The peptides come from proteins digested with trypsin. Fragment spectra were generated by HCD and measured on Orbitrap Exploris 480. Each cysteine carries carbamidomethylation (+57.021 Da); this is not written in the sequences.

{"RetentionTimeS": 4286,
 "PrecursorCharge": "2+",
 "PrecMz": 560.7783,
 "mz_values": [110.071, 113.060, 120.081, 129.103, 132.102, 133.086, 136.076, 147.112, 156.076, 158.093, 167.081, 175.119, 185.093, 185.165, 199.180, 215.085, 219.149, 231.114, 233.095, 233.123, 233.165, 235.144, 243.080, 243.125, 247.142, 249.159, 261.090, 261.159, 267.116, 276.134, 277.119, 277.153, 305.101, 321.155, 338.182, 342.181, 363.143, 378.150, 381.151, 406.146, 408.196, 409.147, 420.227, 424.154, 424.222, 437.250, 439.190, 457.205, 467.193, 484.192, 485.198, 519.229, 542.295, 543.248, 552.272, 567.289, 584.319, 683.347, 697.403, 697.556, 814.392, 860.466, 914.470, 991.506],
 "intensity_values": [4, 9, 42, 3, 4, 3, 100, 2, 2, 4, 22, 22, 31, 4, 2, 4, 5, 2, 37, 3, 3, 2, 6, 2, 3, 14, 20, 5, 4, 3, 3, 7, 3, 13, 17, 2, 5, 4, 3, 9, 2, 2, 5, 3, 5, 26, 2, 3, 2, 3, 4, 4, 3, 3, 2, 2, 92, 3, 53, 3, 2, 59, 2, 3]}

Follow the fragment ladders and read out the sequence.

The neutral mass is 1119.542 Da for the 2+ precursor at m/z 560.7783.

y series, C-terminal residue first, counted from water plus a proton (19.018):
y1 175.119: +156.101 = R
y2 338.182: +163.063 = Y
y3 437.250: +99.068 = V
y4 584.319: +147.069 = F
y5 697.403: +113.084 = L/I
y6 860.466: +163.063 = Y
y7 991.506: +131.040 = M
Last y ion to whole peptide (MH+): 129.04 = E

b ladder, read from the N-terminal end, beginning with a proton (1.007):
b2 261.090: +260.083 = tentatively E + M, order unknown
b3 424.154: +163.064 = Y

With a calculated mass of 1119.542 Da, EMYLFVYR is the matched peptide. Note that the steps do not separate L from I.

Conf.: 99%
What each peak is: y1 175.119 | y2 338.182 | y3 437.250 | y4 584.319 | y5 697.403 | y6 860.466 | y7 991.506 | b2 261.090 | b3 424.154 | y1-NH3 158.093 | y2-NH3 321.155 | y3-NH3 420.227 | y4-NH3 567.289 | b2-H2O 243.080 | b3-H2O 406.146 | b4-H2O 519.229 | a2 233.095 | int FV-CO 219.149 | int LF-CO 233.165 | int FV 247.142 | int YL-CO 249.159 | int LF 261.159 | int YL 277.153 | int MYL 408.196 | int YLF 424.222 | Imm-F 120.081 | Imm-Y 136.076